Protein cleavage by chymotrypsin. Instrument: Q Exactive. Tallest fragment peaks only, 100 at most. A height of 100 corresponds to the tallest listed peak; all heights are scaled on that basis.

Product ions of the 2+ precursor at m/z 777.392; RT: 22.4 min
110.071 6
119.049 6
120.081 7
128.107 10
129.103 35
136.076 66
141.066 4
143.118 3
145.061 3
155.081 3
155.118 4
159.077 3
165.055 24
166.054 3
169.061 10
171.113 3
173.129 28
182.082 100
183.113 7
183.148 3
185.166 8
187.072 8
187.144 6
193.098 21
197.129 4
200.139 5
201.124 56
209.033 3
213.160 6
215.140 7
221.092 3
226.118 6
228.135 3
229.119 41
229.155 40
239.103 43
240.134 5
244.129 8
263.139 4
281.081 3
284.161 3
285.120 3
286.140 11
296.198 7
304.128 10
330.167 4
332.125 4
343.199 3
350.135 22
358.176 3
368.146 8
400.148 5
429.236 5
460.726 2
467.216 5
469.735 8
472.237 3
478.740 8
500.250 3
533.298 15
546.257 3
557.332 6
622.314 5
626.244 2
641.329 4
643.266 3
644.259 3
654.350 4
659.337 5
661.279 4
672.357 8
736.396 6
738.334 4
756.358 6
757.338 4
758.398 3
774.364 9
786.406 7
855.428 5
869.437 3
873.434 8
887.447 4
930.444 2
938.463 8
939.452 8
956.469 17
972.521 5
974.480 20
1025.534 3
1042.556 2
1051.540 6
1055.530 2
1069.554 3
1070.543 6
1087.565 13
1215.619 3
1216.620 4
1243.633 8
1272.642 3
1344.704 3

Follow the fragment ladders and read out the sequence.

The precursor at m/z 777.392 with charge 2+ has a neutral mass of 1552.769 Da.

y ladder, read from the C-terminal end, beginning with water plus a proton (19.018):
y1 182.082: +163.064 = Y
y2 239.103: +57.021 = G
y3 368.146: +129.043 = E
y4 467.216: +99.070 = V
Interval from the last y ion to the full peptide (MH+): 1086.56 = an unassigned stretch

b ladder (N-terminus first), start = proton (1.007):
b2 201.124: +200.117 = a gap (could be L/I + S, or T + V, in either order)
b4 429.236: +228.112 = a gap (could be D + L/I, or E + V, or M + P, in either order)
b5 557.332: +128.096 = K
b6 672.357: +115.025 = D
b7 786.406: +114.049 = N
b8 873.434: +87.028 = S
b9 974.480: +101.046 = T
b10 1087.565: +113.085 = L/I

Putting the steps together: <200.117><228.112>KDNSTLVEGY. This is not a full sequence. I and L are not distinguished.

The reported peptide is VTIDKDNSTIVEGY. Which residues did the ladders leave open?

Gap 200.117 -> VT (200.116)
Gap 228.112 -> ID (228.111)
Calculated mass 1552.762 Da; observed 1552.769 Da.

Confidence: 99%
Identified fragments:
Imm-Y: 136.08
EG-CO internal: 159.08
EG-H2O internal: 169.06
a2: 173.13
y1: 182.08
b2-H2O: 183.11
IV-CO internal: 185.17
EG internal: 187.07
TI-CO internal: 187.14
TI-H2O internal: 197.13
b2: 201.12
IV internal: 213.16
TI internal: 215.14
y2-H2O: 221.09
ID internal: 229.12
y2: 239.10
DK internal: 244.13
VEG internal: 286.14
b3-H2O: 296.20
TID internal: 330.17
y3-H2O: 350.14
y3: 368.15
b4: 429.24
y4: 467.22
b9-H2O++: 478.74
b5: 557.33
b6-H2O: 654.35
b6: 672.36
b7: 786.41
b8-H2O: 855.43
b8: 873.43
b9-H2O: 956.47
b9: 974.48
b10-H2O: 1069.55
b10-NH3: 1070.54
b10: 1087.57